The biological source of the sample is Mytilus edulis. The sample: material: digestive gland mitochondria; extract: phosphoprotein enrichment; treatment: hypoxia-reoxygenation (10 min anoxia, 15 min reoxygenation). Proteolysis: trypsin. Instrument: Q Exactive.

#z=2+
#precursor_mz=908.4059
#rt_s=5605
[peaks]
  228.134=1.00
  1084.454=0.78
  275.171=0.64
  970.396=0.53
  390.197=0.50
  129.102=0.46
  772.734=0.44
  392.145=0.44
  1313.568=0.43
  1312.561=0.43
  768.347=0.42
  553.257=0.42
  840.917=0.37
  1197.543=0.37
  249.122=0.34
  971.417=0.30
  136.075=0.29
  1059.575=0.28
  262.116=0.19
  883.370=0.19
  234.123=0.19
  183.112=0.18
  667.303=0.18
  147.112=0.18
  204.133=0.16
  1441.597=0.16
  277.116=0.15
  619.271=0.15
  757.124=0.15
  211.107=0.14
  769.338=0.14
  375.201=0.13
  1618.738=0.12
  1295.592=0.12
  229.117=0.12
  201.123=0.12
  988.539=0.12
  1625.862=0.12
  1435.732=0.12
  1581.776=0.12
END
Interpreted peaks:
y1: 147.112
y2: 204.133
y3: 275.171
y4: 390.197
y5: 553.257
y6: 667.303
y7: 768.347
y8: 883.370
y9: 970.396
y10: 1084.454
y11: 1197.543
y12: 1312.561
y13: 1441.597
b2: 228.134
b3: 375.201
b5: 619.271
y1-H2O: 129.102
b2-NH3: 211.107
int DL-CO: 201.123
int DL: 229.117
int NF-CO: 234.123
int FE-CO: 249.122
int NF: 262.116
int FE: 277.116
int FED: 392.145
imm(Y): 136.075
y12 13C: 1313.568
Best hit: INFEDLNSDTNYDAGK
Assignment confidence: firm, 99%
Competing matches: none found
Chemical formula: C77H114N20O31
Monoisotopic mass: 1814.7959 Da
Precursor error: +0.7 ppm
Bonds covered: 14 of 15
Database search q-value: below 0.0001
Source protein: RDH13 (MEDL_62962, A0A8S3UZ56)
Protein positions: 186-201
Organism: Mytilus edulis
Measured neutral mass: 1814.797 Da
Order not shown by the fragments: I1-N2